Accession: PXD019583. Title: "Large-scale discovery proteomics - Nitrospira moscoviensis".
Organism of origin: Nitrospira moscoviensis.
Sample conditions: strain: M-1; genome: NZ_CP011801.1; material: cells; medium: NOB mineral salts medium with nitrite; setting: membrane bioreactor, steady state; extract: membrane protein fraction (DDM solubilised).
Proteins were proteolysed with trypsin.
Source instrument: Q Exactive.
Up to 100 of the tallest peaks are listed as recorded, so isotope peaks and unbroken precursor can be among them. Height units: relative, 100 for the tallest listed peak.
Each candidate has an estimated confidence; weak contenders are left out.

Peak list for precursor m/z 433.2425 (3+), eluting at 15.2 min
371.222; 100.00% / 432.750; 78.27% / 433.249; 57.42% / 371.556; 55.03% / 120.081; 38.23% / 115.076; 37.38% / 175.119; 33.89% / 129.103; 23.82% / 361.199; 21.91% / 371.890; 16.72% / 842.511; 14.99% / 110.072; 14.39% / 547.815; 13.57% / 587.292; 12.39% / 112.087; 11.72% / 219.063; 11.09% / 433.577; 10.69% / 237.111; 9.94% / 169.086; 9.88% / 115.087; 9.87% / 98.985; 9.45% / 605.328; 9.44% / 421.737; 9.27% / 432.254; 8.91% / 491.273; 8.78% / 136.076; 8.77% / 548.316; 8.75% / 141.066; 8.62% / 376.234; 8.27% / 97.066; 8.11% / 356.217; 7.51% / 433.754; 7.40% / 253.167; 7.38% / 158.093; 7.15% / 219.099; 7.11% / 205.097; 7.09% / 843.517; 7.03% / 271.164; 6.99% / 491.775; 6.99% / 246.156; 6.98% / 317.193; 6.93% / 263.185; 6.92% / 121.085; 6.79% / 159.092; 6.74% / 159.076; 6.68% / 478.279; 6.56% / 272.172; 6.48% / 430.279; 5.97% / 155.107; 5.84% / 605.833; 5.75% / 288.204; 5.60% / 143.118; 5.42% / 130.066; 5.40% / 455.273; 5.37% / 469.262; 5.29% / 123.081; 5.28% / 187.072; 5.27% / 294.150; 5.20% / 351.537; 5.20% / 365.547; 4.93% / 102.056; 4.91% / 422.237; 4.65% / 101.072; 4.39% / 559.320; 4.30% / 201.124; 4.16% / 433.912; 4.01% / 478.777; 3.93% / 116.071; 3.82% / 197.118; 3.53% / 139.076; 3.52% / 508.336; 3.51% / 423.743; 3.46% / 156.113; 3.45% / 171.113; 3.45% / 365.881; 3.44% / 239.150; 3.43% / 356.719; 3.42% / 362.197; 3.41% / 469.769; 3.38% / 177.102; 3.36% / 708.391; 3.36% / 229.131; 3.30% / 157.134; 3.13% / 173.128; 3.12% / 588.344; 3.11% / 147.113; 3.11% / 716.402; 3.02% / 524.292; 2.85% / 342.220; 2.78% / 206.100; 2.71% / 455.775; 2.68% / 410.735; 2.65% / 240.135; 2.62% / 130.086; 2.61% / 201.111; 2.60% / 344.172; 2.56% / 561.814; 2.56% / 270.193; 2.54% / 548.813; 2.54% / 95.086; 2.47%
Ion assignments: y8 3+ = 371.22, y8 3+ isotope = 371.56, y1 = 175.12, y2 = 361.20, y8 3+ 2nd isotope = 371.89, y8-NH3 2+ = 547.82, y4 = 587.29, R-NH3 immonium = 112.09, y3-NH3 2+ = 237.11, y9-NH3 2+ = 605.33, y6 2+ = 421.74, y7-NH3 2+ = 491.27, y8-NH3 2+ isotope = 548.32, b6 2+ = 356.22, y1-NH3 = 158.09, y7-NH3 2+ isotope = 491.78, W immonium = 159.09, a2 = 159.08, y9-NH3 2+ isotope = 605.83, b8 2+ = 469.26, b2 = 187.07, y4 2+ = 294.15, E immonium = 102.06, y6 2+ isotope = 422.24, b6 2+ isotope = 356.72, b8 2+ isotope = 469.77, y2-NH3 = 344.17, y8-NH3 2+ 2nd isotope = 548.81
Shortlist:
1. ADLRVRPEWR: 0.99
PTMs: none; Elemental formula: C57H92N20O15; Precursor error: +0.4 ppm; Explained intensity: 39%; Cleavages seen: 5 of 9; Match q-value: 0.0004; Source protein: Alginate export domain-containing protein (NITMOv2_4425, A0A0K2GIM6); Residues the ladder does not order: A1-D2, L3-R4, V5-R6, P7-E8